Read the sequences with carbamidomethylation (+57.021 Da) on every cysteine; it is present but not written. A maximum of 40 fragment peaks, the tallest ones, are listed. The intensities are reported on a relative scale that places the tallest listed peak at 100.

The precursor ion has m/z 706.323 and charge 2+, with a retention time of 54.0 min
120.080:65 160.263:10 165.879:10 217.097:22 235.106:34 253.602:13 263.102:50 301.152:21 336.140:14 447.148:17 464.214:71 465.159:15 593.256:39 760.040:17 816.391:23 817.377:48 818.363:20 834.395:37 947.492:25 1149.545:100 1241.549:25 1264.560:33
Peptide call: FDSDIQLEYN[-17.0265]GK - likely, 75%
Neutral mass: 1410.631 Da
Peak identities:
1149.545  y10
464.214  y4
120.080  immonium F
263.102  b2
817.377  y7-NH3
593.256  y5
834.395  y7
235.106  a2
1264.560  y11
947.492  y8
816.391  y7-H2O
301.152  y3
447.148  b4-H2O
465.159  b4

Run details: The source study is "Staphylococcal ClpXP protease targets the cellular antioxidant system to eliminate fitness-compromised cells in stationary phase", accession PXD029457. The biological source of the sample is Staphylococcus aureus. The study asks how Staphylococcus aureus maintains population fitness in stationary phase after growth with excess glucose, proposing that acetate-induced protein damage triggers ClpXP-dependent cell death by degrading antioxidant capacity. Proteomes of a clpP mutant and wild type were compared in stationary phase, with three biological replicates per group. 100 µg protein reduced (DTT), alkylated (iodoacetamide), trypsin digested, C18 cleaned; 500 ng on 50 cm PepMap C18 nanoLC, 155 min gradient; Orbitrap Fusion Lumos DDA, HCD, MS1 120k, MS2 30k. The digesting enzyme was trypsin. Acquisition was done on Orbitrap Fusion Lumos.